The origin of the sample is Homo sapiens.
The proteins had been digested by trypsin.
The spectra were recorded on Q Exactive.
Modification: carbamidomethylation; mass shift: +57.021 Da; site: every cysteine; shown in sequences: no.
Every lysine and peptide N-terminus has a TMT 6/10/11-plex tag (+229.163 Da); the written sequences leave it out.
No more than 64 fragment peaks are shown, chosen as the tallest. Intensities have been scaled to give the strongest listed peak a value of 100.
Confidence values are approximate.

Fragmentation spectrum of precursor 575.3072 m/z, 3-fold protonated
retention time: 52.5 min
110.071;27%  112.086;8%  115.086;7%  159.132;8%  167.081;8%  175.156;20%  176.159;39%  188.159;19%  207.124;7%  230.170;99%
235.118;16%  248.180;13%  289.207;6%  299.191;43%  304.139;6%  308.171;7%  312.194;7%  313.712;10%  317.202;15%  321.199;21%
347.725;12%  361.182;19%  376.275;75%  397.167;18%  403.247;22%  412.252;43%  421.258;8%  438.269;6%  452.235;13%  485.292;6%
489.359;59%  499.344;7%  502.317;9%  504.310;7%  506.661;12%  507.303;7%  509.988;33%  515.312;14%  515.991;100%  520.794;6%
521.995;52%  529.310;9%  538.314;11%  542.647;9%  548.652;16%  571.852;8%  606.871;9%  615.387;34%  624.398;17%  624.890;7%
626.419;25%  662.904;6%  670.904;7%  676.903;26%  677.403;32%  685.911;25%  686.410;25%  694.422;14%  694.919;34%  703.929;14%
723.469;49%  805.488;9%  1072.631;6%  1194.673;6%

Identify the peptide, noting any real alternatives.
S[+79.9663]PARIS[+79.9663]PHIK (confidence 99%)

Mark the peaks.
376.275 → y1
489.359 → y2
626.419 → y3
313.712 → y3++
723.469 → y4
397.167 → b1
361.182 → b4++
615.387 → y9-H3PO4++
312.194 → b4-H3PO4++
452.235 → b6-H3PO4++
542.647 → precursor-H3PO4+++
110.071 → imm H
112.086 → imm R-NH3
230.170 → cleaved tag

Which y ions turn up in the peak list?
y1, y2, y3 and y4.

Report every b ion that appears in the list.
b1 and b4.

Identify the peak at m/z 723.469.
Identity of m/z 723.469: y4 - the last 4 residues (PHIK), charge 1+.

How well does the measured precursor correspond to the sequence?
Since the calculated m/z is 575.3069, the error works out to +0.5 ppm.